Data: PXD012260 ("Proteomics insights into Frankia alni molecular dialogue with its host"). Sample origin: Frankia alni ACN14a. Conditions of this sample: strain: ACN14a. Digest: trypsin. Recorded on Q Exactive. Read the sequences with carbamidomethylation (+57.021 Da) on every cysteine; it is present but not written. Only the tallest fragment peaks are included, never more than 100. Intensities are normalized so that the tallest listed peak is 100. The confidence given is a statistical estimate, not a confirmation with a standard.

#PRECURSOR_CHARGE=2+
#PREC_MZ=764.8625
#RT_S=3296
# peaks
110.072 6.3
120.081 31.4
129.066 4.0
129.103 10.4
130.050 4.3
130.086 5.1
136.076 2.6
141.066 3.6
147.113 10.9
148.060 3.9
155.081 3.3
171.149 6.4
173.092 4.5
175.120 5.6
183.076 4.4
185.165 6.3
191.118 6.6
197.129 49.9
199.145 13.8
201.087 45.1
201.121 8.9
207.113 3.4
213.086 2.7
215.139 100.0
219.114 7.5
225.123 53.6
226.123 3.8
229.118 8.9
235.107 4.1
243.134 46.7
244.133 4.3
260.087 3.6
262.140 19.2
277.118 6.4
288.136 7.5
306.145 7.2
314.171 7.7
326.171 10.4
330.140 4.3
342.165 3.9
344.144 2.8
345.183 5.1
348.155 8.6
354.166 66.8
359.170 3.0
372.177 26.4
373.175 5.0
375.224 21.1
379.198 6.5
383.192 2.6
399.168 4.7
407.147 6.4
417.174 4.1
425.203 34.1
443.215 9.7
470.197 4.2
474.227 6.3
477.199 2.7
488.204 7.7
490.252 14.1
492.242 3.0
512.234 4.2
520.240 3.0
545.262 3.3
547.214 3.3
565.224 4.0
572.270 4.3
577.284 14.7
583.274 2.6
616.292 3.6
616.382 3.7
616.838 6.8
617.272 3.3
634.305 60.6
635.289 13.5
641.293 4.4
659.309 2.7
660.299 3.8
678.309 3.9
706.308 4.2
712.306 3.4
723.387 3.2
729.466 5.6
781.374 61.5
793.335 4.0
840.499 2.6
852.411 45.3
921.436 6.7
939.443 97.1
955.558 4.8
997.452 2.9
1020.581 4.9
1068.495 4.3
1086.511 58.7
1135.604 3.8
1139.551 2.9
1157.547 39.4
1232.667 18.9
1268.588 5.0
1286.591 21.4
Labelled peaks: imm(F) (120.081); y1-18 (129.103); y1-17 (130.086); y1 (147.113); int(EA-28) (173.092); int(EA-18) (183.076); int(AF-28) (191.118); int(EA) (201.087); int(FS-28) (207.113); a2 (215.139); int(AF) (219.114); b2-18 (225.123); int(DL) (229.118); int(FS) (235.107); b2 (243.134); y2-18 (244.133); int(GSD) (260.087); y2 (262.140); int(AFS-18) (288.136); int(AFS) (306.145); int(LEA) (314.171); int(DLD) (344.144); int(EAF) (348.155); b3-18 (354.166); b3 (372.177); int(GSDL) (373.175); y3 (375.224); b4-18 (425.203); b4 (443.215); y4 (490.252); b5-18 (572.270); y5 (577.284); y6-18 (616.292); y6-17 (617.272); y6 (634.305); y12-17^2+ (635.289); b6-18 (659.309); y7 (781.374); y8 (852.411); y9-18 (921.436); y9 (939.443); y10-18 (1068.495); y10 (1086.511); y11 (1157.547); y12-18 (1268.588); y12 (1286.591)
Possible identities:
* ELEAFSAFGSDLDK, 0.99
PTMs: none
Molecular formula: C68H101N15O25
Theoretical neutral mass: 1527.7093 Da
Error: +0.7 ppm
Explained intensity: 77%
Bonds covered: 12 of 13
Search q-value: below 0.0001
From protein: ATP synthase subunit alpha (atpA, Q0RDB2)
Protein positions: 403-416
Precursor neutral mass: 1527.710 Da
Order taken from the database: E1-L2
Likely also present: VVVPDYQLSLAIGR, 2+, precursor 765.44. Ions: y1 (175.120); b2 (199.145); y6 (616.382); y7 (729.466); y9 (1020.581); y10 (1135.604); y11 (1232.667)